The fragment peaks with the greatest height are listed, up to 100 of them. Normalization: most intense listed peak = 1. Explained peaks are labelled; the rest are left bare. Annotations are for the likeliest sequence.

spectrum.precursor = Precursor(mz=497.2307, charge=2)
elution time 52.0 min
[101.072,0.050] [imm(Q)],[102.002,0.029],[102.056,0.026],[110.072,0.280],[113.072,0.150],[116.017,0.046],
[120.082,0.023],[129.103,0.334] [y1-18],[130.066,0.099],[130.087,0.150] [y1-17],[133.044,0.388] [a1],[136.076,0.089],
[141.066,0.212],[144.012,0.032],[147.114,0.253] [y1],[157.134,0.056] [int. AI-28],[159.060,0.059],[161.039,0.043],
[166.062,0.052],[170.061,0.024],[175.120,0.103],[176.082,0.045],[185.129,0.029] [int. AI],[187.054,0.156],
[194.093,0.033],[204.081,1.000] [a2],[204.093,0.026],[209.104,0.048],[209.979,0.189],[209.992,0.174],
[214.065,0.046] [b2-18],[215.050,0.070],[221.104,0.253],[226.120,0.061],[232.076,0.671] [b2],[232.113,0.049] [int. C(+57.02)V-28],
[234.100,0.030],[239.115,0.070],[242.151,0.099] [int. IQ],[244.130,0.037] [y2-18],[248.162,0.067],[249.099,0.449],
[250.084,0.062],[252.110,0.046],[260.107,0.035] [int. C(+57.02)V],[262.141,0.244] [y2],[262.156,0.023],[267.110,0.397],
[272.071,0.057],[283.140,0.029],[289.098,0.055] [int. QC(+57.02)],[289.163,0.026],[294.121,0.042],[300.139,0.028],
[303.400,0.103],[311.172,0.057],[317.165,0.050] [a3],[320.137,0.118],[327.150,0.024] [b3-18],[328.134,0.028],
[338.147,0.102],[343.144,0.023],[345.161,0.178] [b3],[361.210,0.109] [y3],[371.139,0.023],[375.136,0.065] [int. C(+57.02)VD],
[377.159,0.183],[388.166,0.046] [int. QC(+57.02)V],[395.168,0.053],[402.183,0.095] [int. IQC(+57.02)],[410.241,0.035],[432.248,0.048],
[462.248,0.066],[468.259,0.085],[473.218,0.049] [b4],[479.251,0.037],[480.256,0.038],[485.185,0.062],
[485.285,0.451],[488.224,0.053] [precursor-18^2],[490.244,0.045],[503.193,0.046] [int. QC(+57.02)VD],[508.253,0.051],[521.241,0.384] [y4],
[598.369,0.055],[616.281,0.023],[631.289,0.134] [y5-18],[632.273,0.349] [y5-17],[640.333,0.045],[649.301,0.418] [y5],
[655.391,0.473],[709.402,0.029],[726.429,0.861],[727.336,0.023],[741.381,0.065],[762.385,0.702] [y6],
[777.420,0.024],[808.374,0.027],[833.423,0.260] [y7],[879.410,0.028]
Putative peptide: C(+57.02)AIQC(+57.02)VDK
Match probability: 99%
Not ruled out: none found
Chemical formula: C39H68N12O14S2
Calculated mass: 992.4419 Da
Bonds covered: 7 of 7
Organism: Drosophila melanogaster
Measured neutral mass: 992.447 Da
Order not fixed by the main ion series: none

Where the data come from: The sample is from Drosophila melanogaster. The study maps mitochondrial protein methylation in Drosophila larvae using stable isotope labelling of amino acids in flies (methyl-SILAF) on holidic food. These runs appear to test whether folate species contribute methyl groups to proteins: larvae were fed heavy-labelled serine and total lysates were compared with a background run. Enzymatic digestion was performed using trypsin. Fragmented using HCD.